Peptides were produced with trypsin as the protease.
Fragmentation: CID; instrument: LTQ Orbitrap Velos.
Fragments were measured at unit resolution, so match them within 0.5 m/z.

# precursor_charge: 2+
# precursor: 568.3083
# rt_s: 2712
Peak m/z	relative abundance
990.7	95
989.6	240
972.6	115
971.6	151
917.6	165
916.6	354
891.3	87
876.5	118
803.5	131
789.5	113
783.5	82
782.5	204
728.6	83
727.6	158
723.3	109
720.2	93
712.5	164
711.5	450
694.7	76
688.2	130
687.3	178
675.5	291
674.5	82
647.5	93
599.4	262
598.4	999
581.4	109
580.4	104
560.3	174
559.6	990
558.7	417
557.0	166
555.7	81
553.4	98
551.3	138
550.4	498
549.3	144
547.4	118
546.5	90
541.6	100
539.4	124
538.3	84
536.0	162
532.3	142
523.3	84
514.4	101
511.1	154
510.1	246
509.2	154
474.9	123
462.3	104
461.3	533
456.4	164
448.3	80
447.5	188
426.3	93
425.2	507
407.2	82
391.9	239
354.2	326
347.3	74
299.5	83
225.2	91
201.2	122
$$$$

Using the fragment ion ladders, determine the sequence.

The precursor m/z of 568.3083 at charge 2+ translates to a neutral mass of 1134.602 Da.

y series, C-terminal end first, starting from the mass of water plus a proton (19.018):
y(n) 347.3: +328.3 = a gap (residues unknown)
y(n) 461.3: +114.0 = N
y(n) 598.4: +137.1 = H
y(n) 711.5: +113.1 = L/I
y(n) 782.5: +71.0 = A
MH+ minus the last y ion: 353.1 = a gap (residues unknown)

The b ladder begins at 1.007 (a proton) and is read from the N-terminus:
b2 225.2: +224.2 = perhaps H + S (order unknown)
b3 354.2: +129.0 = E
b4 425.2: +71.0 = A
b5 538.3: +113.1 = L/I
b6 675.5: +137.2 = H
b7 789.5: +114.0 = N
b8 876.5: +87.0 = S
b9 989.6: +113.1 = L/I
The last b ion falls 128.0 short of MH+ minus water, which corresponds to K/Q

Sequence with mass gaps: [gap 224.2]EALHNSL(K/Q). Any L could be I.

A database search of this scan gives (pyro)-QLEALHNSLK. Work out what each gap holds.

224.2 Da is (pyro)-QL, whose residues add up to 224.116.
Whole peptide: calculated 1134.603 Da, measured 1134.602.

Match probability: 99%
Interpreted peaks: 598.4 = y5, 559.6 = precursor-H2O 2+, 461.3 = y4, 425.2 = b4, 711.5 = y6, 354.2 = b3, 675.5 = b6, 599.4 = y5 isotope, 989.6 = b9, 391.9 = y7 2+, 782.5 = y7, 712.5 = y6 isotope, 456.4 = y8 2+, 971.6 = b9-H2O, 876.5 = b8, 789.5 = b7, 462.3 = y4 isotope, 990.7 = b9 isotope, 426.3 = b4 isotope, 225.2 = b2, 538.3 = b5, 407.2 = b4-H2O, 783.5 = y7 isotope, 347.3 = y3